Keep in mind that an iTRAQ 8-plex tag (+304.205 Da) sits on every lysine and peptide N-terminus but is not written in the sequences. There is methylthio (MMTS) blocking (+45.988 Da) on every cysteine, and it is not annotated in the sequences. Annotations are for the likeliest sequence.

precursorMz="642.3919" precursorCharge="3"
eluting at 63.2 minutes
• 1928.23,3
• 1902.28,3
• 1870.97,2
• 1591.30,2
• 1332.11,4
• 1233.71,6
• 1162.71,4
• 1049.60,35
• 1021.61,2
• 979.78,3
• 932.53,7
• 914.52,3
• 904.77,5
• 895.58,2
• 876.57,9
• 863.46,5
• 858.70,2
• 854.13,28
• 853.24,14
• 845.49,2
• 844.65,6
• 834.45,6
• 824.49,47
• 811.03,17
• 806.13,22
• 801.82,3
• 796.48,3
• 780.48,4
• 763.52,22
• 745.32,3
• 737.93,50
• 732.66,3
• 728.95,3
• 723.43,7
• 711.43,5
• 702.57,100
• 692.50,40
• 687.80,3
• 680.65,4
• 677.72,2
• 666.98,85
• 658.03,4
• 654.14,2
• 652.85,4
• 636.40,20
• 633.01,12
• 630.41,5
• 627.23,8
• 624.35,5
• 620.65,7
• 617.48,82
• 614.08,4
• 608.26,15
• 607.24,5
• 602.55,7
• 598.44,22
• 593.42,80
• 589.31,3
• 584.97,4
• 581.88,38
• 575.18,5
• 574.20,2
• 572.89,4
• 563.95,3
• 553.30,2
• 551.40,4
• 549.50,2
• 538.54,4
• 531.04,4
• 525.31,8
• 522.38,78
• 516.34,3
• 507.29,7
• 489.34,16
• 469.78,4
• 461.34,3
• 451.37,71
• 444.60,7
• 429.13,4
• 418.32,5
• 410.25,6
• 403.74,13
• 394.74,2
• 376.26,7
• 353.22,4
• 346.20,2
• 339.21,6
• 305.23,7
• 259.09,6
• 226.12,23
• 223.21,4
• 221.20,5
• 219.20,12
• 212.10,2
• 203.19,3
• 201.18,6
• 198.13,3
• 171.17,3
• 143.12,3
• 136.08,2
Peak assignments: 451.37: y1 +K | 226.12: y1²⁺ | 522.38: y2 +A | 593.42: y3 +A | 692.50: y4 +V | 763.52: y5 +A | 876.57: y6 +L | 551.40: y8²⁺ +PQ | 376.26: b1 +A | 489.34: b2 +L | 636.40: b3 +F | 723.43: b4 +S | 824.49: b5 +T | 1049.60: b7 +PQ | 525.31: b7²⁺ | 1162.71: b8 +L | 581.88: b8²⁺ | 1233.71: b9 +A | 617.48: b9²⁺ | 666.98: b10²⁺ +V | 702.57: b11²⁺ +A | 737.93: b12²⁺ +A | 516.34: b7-H2O²⁺ | 572.89: b8-H2O²⁺ | 658.03: b10-H2O²⁺ | 728.95: b12-H2O²⁺ | 796.48: a5 | 608.26: b9-H2O²⁺ or a3
Proposed peptide: ALFSTPQLAVAAK
Estimated confidence: secure, 99%
Mods: only the fixed ones
Elemental formula: C75[13C]14H149N21[15N]2O23
Precursor mass error: -3.5 ppm
Matched intensity: 69%
Neutral mass: 1924.154 Da
Cleavage: one end was not made by the enzyme
Stretches of unproven order: P6-Q7

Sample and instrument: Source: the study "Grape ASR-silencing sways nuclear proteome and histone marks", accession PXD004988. The sample was taken from Vitis vinifera. The study examines how RNAi knockdown of the grape ASR gene VvMSA affects the nuclear proteome of embryogenic cells. Nuclear proteins from wild-type and VvMSA-RNAi cells, four biological replicates each, were split into three sequential extraction fractions. Each fraction set was compared by iTRAQ 8-plex after SCX peptide fractionation. Sample details: strain: 41B embryogenic cell line; material: nuclei of embryogenic suspension cells; medium: half-strength MS medium with glycerol, maltose and naphthoxyacetic acid; extract: NaCl fraction (nucleosolic proteins); itraq mix: wild type (4 channels) and VvMSA-RNAi (4 channels). Proteins were cut into peptides with trypsin. Instrument = LTQ Orbitrap Velos. Low-resolution MS/MS; allow 0.5 m/z on fragment masses.